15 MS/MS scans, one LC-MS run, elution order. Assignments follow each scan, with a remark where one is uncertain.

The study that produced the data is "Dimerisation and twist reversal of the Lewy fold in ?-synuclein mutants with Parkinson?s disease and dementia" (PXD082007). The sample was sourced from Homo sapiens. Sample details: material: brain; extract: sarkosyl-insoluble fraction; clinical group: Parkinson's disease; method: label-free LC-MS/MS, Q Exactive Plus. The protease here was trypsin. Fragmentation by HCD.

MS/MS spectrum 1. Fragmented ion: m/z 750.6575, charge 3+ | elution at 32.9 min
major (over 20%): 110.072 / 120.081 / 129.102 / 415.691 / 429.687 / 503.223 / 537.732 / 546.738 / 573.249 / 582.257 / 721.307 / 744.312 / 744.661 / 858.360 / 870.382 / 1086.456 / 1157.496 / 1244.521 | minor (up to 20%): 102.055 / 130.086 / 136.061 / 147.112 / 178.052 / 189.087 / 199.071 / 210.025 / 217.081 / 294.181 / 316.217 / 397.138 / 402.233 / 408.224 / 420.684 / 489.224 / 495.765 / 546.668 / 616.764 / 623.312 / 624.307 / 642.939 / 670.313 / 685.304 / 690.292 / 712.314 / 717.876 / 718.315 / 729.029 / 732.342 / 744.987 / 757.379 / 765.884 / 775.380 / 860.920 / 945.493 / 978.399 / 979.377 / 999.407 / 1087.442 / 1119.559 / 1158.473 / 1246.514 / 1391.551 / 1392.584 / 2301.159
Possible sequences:
- RSSTSSDHFSASEC[+57.0215]SSQGGFK at M+1	high, 99%
Molecular formula: C90H137N29O37S; Source protein: Protocadherin-9 (PCDH9, Q9HC56); Position in protein: 983-1003
Interpreted peaks: 429.687 b8++; 721.307 b7; 110.072 immonium H; 1244.521 y12; 546.738 b10++; 503.223 b9++; 744.312 precursor-H2O+++; 1086.456 y10; 120.081 immonium F; 129.102 y1-H2O; 537.732 b10-H2O++; 1157.496 y11; 573.249 b11-H2O++; 858.360 b8; 870.382 y8; 582.257 b11++; 199.071 SE-H2O internal; 999.407 y9; 147.112 y1; 623.312 y6; 102.055 immonium E; 690.292 b13++; 408.224 y4; 616.764 b12-H2O++; 217.081 SE internal; 420.684 b8-H2O++; 189.087 ST internal; 978.399 b19++; 130.086 y1-NH3; 294.181 y2

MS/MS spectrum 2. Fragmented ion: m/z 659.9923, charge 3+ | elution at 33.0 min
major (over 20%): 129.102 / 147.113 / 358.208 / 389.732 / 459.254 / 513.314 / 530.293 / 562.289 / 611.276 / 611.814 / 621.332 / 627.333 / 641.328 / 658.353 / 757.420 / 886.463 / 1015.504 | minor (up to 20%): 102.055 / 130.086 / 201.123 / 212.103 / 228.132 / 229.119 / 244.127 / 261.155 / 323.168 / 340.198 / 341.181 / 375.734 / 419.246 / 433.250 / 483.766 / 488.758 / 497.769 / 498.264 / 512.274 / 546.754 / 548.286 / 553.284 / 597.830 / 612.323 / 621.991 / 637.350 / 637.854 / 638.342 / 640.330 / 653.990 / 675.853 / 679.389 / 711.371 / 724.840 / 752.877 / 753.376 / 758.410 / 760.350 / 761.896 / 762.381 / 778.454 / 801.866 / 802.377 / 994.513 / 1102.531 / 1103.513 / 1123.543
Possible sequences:
- VERKPS[+79.9663]VSEEVQATPNK	fairly high, 95%
Molecular formula: C80H137N24O32P; Source protein: G patch domain-containing protein 8 (GPATCH8, Q9UKJ3); Position in protein: 1102-1118
Interpreted peaks: 627.333 precursor-H3PO4+++; 358.208 y3; 658.353 y6; 562.289 b10-H3PO4++; 129.102 y1-H2O; 389.732 b7-H3PO4++; 757.420 y7; 459.254 y4; 513.314 b4; 611.276 b10++; 530.293 y5; 886.463 y8; 147.113 y1; 641.328 y6-NH3; 1015.504 y9; 433.250 b8-H3PO4++; 497.769 b9-H3PO4++; 1102.531 y10; 653.990 precursor-H2O+++; 761.896 b14-H3PO4++; 212.103 PN internal; 340.198 b6-H3PO4++; 341.181 y3-NH3; 711.371 b13-H3PO4++; 675.853 b12-H3PO4++; 724.840 b12++; 261.155 y2; 679.389 b6-H3PO4; 201.123 a2; 130.086 y1-NH3; 778.454 b7-H3PO4; 229.119 b2; 802.377 b14-NH3++; 546.754 b9++; 244.127 y2-NH3; 102.055 immonium E; 228.132 VQ internal

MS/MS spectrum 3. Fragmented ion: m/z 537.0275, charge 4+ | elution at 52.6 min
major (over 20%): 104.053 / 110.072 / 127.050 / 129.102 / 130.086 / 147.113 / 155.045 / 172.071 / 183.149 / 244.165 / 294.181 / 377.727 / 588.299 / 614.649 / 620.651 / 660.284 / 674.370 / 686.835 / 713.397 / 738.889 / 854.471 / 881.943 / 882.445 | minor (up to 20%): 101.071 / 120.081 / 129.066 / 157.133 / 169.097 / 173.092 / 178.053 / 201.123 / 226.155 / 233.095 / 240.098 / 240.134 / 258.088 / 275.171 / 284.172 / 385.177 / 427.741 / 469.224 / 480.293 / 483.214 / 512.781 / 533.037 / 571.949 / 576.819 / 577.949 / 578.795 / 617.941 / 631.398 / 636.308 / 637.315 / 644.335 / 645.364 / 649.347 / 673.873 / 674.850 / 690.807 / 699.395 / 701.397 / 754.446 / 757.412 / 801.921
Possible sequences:
- GNLPC[+57.0215]EDLRGHMVGKPVHK at M+1	fairly high, 90%
Molecular formula: C91H150N30O26S2; Source protein: Connector enhancer of kinase suppressor of ras 2 (CNKSR2, Q8WXI2); Position in protein: 368-386
Interpreted peaks: 129.102 y1-H2O; 620.651 y16+++; 110.072 immonium H; 172.071 b2; 147.113 y1; 882.445 y15++ isotope; 130.086 y1-NH3; 588.299 y15+++; 104.053 immonium M; 881.943 y15++; 155.045 b2-NH3; 690.807 b12++; 480.293 y4; 284.172 y2

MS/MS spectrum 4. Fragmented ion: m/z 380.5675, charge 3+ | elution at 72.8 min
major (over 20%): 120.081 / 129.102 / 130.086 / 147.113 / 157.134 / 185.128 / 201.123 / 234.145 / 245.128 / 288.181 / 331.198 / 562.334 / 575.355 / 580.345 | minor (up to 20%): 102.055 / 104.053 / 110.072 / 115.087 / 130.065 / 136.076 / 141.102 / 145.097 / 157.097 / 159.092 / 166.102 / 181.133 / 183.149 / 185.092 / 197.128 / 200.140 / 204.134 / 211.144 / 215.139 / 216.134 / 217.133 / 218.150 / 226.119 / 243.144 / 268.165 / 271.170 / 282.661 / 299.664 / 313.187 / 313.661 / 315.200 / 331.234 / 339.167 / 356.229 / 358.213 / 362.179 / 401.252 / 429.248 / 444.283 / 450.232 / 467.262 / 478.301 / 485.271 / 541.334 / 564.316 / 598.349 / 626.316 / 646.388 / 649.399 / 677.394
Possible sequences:
- ELNKLPLPSK at M+1	high, 99%
Molecular formula: C52H91N13O15; Source protein: Hamartin (TSC1, Q92574); Position in protein: 663-672
Interpreted peaks: 331.198 y3; 129.102 y1-H2O; 580.345 b5-H2O; 234.145 y2; 147.113 y1; 130.086 y1-NH3; 541.334 y5; 467.262 b4-H2O; 216.134 y2-H2O; 215.139 a2; 677.394 b6-H2O; 313.187 y3-H2O; 157.097 y3-H2O++; 444.283 y4; 339.167 b3-H2O; 271.170 y5++; 166.102 y3++; 485.271 b4; 598.349 b5; 102.055 a1; 356.229 LNK internal

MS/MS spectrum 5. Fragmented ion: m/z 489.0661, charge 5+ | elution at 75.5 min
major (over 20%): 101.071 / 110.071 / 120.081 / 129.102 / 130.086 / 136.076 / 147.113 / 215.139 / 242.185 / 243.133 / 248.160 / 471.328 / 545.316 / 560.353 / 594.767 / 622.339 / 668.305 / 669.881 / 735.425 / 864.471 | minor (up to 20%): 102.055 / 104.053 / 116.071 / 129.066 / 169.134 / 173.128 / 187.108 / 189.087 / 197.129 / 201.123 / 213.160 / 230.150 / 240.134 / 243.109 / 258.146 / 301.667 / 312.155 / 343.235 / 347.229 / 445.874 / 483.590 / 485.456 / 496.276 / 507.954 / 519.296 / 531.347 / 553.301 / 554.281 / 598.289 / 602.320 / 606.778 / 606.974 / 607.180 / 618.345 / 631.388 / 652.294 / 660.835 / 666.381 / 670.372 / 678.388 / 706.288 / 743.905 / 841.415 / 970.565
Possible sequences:
- IEREGQQLMQEKPELAASVRK at M+1	fairly high, 90%
Molecular formula: C103H178N32O34S; Source protein: Spectrin beta chain, non-erythrocytic 4 (SPTBN4, Q9H254); Position in protein: 1363-1383
Interpreted peaks: 129.102 y1-H2O; 243.133 b2; 215.139 a2; 147.113 y1; 101.071 immonium Q; 560.353 y5; 130.086 y1-NH3; 864.471 y15++; 104.053 immonium M; 743.905 y13++; 631.388 y6; 970.565 y9; 841.415 b7; 102.055 immonium E; 496.276 y13+++; 678.388 y12++; 258.146 ASV internal; 485.456 precursor-NH3^5; 240.134 ASV-H2O internal

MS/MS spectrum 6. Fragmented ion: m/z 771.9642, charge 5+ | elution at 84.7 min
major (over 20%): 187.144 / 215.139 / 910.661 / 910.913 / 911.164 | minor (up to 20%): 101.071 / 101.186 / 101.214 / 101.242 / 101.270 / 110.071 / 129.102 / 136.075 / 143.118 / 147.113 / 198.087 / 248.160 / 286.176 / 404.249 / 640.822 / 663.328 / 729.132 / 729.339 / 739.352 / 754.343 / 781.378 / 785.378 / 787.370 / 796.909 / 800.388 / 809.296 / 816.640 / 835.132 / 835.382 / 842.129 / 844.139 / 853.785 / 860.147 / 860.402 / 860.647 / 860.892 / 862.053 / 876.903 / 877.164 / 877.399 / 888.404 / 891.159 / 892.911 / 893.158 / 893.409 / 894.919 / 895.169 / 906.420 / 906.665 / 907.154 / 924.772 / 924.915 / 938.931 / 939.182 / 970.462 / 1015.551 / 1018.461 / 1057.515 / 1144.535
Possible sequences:
- TLAMTM[+15.9949]QRLESSEQRVPC[+57.0215]STSYHSSGLHSGDGVTK at M+2	low, 40%
- TLAM[+15.9949]TMQRLESSEQRVPC[+57.0215]STSYHSSGLHSGDGVTK at M+2	very low, 35%
- TLAMTMQRLESSEQRVP[+15.9949]C[+57.0215]STSYHSSGLHSGDGVTK at M+2	very low, 10%
Source protein: Phosphatase and actin regulator 1 (PHACTR1, Q9C0D0); Position in protein: 319-353
Interpreted peaks, taking the likeliest candidate: 187.144 a2; 215.139 b2; 860.402 y17++; 286.176 b3; 147.113 y1; 129.102 y1-H2O; 110.071 immonium H; 101.071 immonium Q; 248.160 y2; 888.404 y25+++; 404.249 y4; 663.328 y7; 136.075 immonium Y; 1057.515 y11; 787.370 y22+++; 800.388 y8

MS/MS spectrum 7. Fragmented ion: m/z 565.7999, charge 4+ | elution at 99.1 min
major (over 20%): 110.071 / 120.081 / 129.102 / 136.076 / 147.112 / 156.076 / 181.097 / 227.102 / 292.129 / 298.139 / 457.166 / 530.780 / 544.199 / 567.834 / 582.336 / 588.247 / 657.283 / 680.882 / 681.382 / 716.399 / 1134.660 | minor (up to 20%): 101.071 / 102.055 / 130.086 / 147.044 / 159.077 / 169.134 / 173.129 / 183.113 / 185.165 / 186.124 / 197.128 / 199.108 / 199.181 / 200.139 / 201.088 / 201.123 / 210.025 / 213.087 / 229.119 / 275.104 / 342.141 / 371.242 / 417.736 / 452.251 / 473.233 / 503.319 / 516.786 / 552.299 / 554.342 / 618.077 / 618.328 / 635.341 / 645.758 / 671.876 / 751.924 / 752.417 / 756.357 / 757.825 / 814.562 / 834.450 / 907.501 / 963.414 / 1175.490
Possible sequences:
- KVPRLPATAAEPEAAVISN[+0.9840]GEH at M+2	fairly high, 85%
- something unlisted	very low, 15%
Molecular formula: C98H160N28O33; Source protein: Hydroxymethylglutaryl-CoA synthase, cytoplasmic (HMGCS1, Q01581); Position in protein: 499-520
Interpreted peaks: 544.199 y5; 567.834 b11++; 156.076 y1; 298.139 AEP internal; 657.283 y6; 110.071 immonium H; 457.166 y4; 681.382 b13++ isotope; 680.882 b13++; 1134.660 b11; 716.399 b14++; 102.055 immonium E; 751.924 b15++; 342.141 y3; 756.357 y7; 671.876 b13-H2O++

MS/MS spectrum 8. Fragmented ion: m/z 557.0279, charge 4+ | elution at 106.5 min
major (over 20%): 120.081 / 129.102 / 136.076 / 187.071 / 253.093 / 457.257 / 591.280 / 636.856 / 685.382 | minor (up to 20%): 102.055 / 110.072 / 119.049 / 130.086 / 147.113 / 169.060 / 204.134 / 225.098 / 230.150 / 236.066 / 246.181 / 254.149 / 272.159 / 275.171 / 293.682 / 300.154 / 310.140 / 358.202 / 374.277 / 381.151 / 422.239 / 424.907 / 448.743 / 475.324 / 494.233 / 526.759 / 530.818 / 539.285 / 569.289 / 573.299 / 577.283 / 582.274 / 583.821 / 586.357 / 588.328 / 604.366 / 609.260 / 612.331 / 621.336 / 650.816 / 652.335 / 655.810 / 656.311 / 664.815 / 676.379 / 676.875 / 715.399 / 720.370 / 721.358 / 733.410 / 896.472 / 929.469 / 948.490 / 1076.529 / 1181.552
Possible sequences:
- DHQLDTRVSEFYEETKVK at M+1	high, 99%
Molecular formula: C97H150N26O34; Source protein: Probable bifunctional dTTP/UTP pyrophosphatase/methyltransferase protein (ASMTL, O95671); Position in protein: 134-151
Interpreted peaks: 136.076 immonium Y; 120.081 immonium F; 591.280 b10++; 253.093 b2; 129.102 y1-H2O; 664.815 b11++; 733.410 y6; 604.366 y5; 102.055 immonium E; 582.274 b10-H2O++; 475.324 y4; 147.113 y1; 609.260 b5; 381.151 b3; 130.086 y1-NH3; 715.399 y6-H2O; 358.202 y6-H2O++; 896.472 y7; 230.150 TK internal; 246.181 y2; 1181.552 b10; 586.357 y5-H2O; 539.285 y13+++; 656.311 b11-H2O++ isotope; 526.759 b9++; 225.098 a2; 293.682 y5-H2O++; 655.810 b11-H2O++; 110.072 immonium H; 494.233 b4; 374.277 y3; 448.743 y7++

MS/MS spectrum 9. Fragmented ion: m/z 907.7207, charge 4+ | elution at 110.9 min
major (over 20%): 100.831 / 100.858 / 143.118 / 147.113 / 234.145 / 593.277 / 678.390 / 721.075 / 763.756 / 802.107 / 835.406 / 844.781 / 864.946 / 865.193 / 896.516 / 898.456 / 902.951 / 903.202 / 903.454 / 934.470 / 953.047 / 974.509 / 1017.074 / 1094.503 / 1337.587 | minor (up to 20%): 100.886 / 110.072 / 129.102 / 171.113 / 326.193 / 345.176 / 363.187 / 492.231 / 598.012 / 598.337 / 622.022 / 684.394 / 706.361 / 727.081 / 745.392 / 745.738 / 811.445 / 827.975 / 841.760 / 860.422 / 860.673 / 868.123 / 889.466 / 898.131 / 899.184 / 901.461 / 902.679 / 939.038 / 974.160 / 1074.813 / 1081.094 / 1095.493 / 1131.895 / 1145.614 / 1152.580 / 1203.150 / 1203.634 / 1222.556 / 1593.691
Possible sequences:
- AVPEHAARLQRLAQIHIQQQDQC[+57.0215]VEITEESK at M+2	high, 98%
Molecular formula: C153H253N49O51S; Source protein: Dynactin subunit 3 (DCTN3, O75935); Position in protein: 118-148
Interpreted peaks: 903.202 precursor-NH3++++ isotope; 903.454 precursor-NH3++++ 2nd isotope; 902.951 precursor-NH3++++; 593.277 y5; 835.406 y7; 896.516 b16++; 143.118 a2; 234.145 y2; 678.390 b18+++; 953.047 b17++; 1094.503 y9; 721.075 b19+++; 802.107 b21+++; 934.470 y8; 1017.074 b18++; 844.781 b22+++; 1337.587 y11; 147.113 y1; 763.756 b20+++; 598.012 b16+++; 706.361 y6; 110.072 immonium H; 129.102 y1-H2O; 492.231 y4; 1222.556 y10; 827.975 b15++; 974.160 b25+++; 171.113 b2; 898.131 b23+++; 363.187 y3; 1152.580 y29+++; 345.176 y3-H2O; 1081.094 b19++; 1593.691 y13

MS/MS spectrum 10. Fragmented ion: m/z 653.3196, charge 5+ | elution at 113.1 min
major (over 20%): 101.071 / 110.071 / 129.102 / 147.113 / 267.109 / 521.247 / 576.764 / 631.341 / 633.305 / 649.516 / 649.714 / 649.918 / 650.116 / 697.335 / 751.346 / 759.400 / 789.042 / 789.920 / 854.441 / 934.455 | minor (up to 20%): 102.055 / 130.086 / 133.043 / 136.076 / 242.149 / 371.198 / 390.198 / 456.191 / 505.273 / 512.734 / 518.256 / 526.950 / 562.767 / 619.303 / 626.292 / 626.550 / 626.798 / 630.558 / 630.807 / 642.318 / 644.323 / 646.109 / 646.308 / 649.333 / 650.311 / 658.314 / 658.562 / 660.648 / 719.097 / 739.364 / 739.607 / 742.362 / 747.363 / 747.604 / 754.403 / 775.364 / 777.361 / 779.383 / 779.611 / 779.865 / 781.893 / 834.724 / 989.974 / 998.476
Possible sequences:
- HENQMRDLQLQC[+57.0215]EANVRELHQLQNEK at M+2	high, 99%
Molecular formula: C133H218N46O46S2; Source protein: STE20-like serine/threonine-protein kinase (SLK, Q9H2G2); Position in protein: 1127-1152
Interpreted peaks: 110.071 immonium H; 576.764 b9++; 649.714 precursor-NH3^5 isotope; 649.918 precursor-NH3^5 2nd isotope; 649.516 precursor-NH3^5; 934.455 y15++; 633.305 b10++; 650.116 precursor-NH3^5 3rd isotope; 631.341 y5; 101.071 immonium Q; 267.109 b2; 129.102 y1-H2O; 789.042 b19+++; 789.920 y13++; 759.400 y6; 751.346 b18+++; 854.441 y14++; 147.113 y1; 697.335 b11++; 834.724 b20+++; 130.086 y1-NH3; 505.273 y8++; 754.403 y12++; 518.256 y4; 371.198 y6-H2O++; 133.043 immonium C(cam); 390.198 y3; 512.734 b8++; 242.149 LQ internal; 456.191 b7++; 102.055 immonium E; 526.950 y13+++; 989.974 y16-NH3++

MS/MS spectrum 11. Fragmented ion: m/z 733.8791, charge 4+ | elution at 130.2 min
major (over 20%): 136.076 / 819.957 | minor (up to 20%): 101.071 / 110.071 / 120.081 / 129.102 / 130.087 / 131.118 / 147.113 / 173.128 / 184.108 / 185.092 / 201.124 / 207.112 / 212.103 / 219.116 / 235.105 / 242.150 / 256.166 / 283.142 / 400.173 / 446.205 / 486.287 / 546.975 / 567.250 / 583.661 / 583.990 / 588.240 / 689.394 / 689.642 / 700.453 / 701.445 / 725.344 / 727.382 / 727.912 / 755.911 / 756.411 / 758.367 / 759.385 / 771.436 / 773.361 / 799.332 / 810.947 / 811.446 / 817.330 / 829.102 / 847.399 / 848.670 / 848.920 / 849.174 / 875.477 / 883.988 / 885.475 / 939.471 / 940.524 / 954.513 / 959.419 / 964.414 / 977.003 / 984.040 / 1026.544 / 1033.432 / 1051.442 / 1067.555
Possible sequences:
- YAPNPGGGSYSLQPSPC[+57.0215]LLRDQRLGVK at M+2	fairly high, 90%
Molecular formula: C128H204N38O39S; Source protein: Rho GTPase-activating protein 39 (ARHGAP39, Q9C0H5); Position in protein: 418-444
Interpreted peaks: 819.957 y14++; 136.076 immonium Y; 212.103 PN internal; 883.988 y15++; 811.446 y14-NH3++; 727.912 y12++; 875.477 y15-NH3++; 129.102 y1-H2O; 207.112 a2; 700.453 y6; 101.071 immonium Q; 147.113 y1; 829.102 y23+++; 546.975 y14+++; 173.128 SL-CO internal; 1033.432 b11-H2O; 1051.442 b11; 771.436 y13++; 242.150 LQ internal; 201.124 SL internal; 940.524 y16++; 235.105 b2; 130.087 y1-NH3; 446.205 b4; 283.142 APN internal; 184.108 PN-CO internal; 984.040 y17++; 964.414 b10; 486.287 y8++; 185.092 PS internal; 810.947 y14-H2O++

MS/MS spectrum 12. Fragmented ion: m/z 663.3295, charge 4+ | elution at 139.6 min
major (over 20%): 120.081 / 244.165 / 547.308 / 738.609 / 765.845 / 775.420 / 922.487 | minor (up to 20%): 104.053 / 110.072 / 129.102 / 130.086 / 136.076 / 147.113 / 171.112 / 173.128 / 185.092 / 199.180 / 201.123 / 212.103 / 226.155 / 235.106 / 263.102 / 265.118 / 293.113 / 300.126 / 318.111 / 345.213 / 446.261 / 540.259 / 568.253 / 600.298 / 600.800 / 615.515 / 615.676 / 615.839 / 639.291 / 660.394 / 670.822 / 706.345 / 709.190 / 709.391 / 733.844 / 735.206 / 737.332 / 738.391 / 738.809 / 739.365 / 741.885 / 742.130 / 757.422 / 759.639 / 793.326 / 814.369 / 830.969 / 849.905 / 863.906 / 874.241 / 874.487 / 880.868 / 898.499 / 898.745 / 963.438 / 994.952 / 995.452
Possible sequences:
- MADLHAVPRGM[+15.9949]YDGPVFDLTTTPK at M+2	medium, 75%
- MADLHAVP[+15.9949]RGMYDGPVFDLTTTPK at M+2	very low, 20%
Source protein: Dihydropyrimidinase-related protein 3 (DPYSL3, Q14195); Position in protein: 488-511
Interpreted peaks, taking the likeliest candidate: 120.081 immonium F; 765.845 b14++; 244.165 y2; 775.420 y7; 547.308 y5; 922.487 y8; 660.394 y6; 129.102 y1-H2O; 863.906 b16++; 136.076 immonium Y; 147.113 y1; 110.072 immonium H; 263.102 FD internal; 568.253 b5; 737.332 b13++; 639.291 b6; 446.261 y4; 104.053 immonium M; 345.213 y3; 318.111 b3; 995.452 b18++ isotope; 171.112 AV internal; 130.086 y1-NH3; 814.369 b15++; 226.155 y2-H2O; 540.259 a5; 994.952 b18++; 235.106 FD-CO internal

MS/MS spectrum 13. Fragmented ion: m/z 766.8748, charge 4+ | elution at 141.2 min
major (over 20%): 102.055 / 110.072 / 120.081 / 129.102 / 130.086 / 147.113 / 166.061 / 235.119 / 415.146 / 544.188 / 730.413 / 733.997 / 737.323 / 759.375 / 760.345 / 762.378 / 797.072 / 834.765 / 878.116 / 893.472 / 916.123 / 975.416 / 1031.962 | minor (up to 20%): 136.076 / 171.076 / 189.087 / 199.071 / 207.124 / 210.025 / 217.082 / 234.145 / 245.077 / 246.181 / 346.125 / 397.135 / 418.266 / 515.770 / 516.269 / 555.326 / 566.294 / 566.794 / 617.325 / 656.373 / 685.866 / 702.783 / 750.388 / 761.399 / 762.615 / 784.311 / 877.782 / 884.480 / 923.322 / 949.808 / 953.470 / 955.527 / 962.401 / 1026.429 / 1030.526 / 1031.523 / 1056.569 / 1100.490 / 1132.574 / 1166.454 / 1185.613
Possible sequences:
- ESTDEILGRSAFEEEGKETADITHALSK at M+1	high, 99%
Molecular formula: C129H207N35O51; Source protein: Rab3 GTPase-activating protein catalytic subunit (RAB3GAP1, Q15042); Position in protein: 339-366
Interpreted peaks: 110.072 immonium H; 129.102 y1-H2O; 147.113 y1; 797.072 y22+++; 759.375 y21+++; 544.188 b5-H2O; 834.765 y23+++; 120.081 immonium F; 415.146 b4-H2O; 878.116 y24+++ isotope; 130.086 y1-NH3; 102.055 a1; 916.123 y25+++; 217.082 b2; 245.077 DE internal; 189.087 a2; 199.071 b2-H2O; 1185.613 y11; 656.373 y6; 949.808 y26+++; 1056.569 y10; 884.480 y8; 555.326 y5; 877.782 y24+++; 685.866 y13++; 234.145 y2; 346.125 TDE internal; 750.388 y14++; 418.266 y4; 955.527 y9

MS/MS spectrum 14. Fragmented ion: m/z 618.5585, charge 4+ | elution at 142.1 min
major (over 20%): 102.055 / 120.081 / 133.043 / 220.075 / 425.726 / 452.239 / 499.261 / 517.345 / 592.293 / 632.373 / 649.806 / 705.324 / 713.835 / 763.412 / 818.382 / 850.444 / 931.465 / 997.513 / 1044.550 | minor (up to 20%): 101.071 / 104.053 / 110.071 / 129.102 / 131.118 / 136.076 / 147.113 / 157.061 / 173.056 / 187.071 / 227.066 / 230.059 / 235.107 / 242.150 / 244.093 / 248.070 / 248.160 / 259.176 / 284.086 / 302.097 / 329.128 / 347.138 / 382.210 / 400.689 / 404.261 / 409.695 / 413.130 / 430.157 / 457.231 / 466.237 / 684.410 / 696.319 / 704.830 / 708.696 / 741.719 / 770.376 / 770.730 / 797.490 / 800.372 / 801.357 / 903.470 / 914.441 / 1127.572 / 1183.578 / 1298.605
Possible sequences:
- C[+57.0215]SVIRDSLLQDGEFSMDLRTK at M+1	high, 99%
Molecular formula: C103H172N30O36S2; Source protein: Profilin-1 (PFN1, P07737); Position in protein: 71-91
Interpreted peaks: 120.081 immonium F; 850.444 y7; 517.345 y4; 931.465 b8; 632.373 y5; 705.324 y12-NH3++; 997.513 y8; 763.412 y6; 499.261 y8++; 649.806 y11++; 1044.550 b9; 133.043 a1; 818.382 b7; 592.293 y10++; 220.075 a2; 713.835 y12++; 425.726 y7++; 102.055 immonium E; 248.070 b2; 409.695 b7++; 302.097 DGE internal; 187.071 GE internal; 101.071 immonium Q; 704.830 y12-H2O++; 329.128 b3-H2O; 770.376 y13++; 914.441 b8-NH3; 129.102 y1-H2O; 244.093 QD internal; 903.470 a8; 1298.605 y11; 404.261 y3; 801.357 b7-NH3; 242.150 LQ internal; 347.138 b3; 1183.578 y10; 741.719 y19+++; 104.053 immonium M; 147.113 y1; 770.730 y20+++; 400.689 b7-H2O++; 382.210 y6++; 708.696 y18+++; 230.059 b2-H2O; 430.157 QDGE internal; 259.176 y4++; 466.237 b8++; 457.231 b8-H2O++; 248.160 y2; 235.107 FS internal; 800.372 b7-H2O; 173.056 DG internal; 284.086 DGE-H2O internal

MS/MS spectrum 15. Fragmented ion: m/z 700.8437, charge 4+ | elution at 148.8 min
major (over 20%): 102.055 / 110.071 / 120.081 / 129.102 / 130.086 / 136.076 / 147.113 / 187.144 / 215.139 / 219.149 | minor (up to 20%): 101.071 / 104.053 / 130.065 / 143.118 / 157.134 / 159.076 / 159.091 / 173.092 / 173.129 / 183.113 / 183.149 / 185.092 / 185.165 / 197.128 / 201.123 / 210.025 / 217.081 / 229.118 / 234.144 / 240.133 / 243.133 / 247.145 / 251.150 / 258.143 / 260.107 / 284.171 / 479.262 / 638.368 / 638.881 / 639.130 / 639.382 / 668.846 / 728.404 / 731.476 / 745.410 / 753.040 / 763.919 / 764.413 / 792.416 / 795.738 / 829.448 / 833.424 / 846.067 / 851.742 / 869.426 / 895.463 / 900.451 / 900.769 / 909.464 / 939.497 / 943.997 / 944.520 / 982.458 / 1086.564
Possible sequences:
- VFQERINC[+57.0215]LEGTHEFFEAIGFQK at M+1	fairly high, 85%
- something unlisted	very low, 15%
Molecular formula: C127H187N33O37S; Source protein: UBX domain-containing protein 6 (UBXN6, Q9BZV1); Position in protein: 203-225
Interpreted peaks: 129.102 y1-H2O; 120.081 immonium F; 110.071 immonium H; 147.113 y1; 219.149 a2; 102.055 immonium E; 130.086 y1-NH3; 101.071 immonium Q; 851.742 y21+++; 479.262 y4; 258.143 y2-NH3; 240.133 y4++; 900.769 y22+++; 792.416 y7; 247.145 b2; 1086.564 y9; 939.497 y8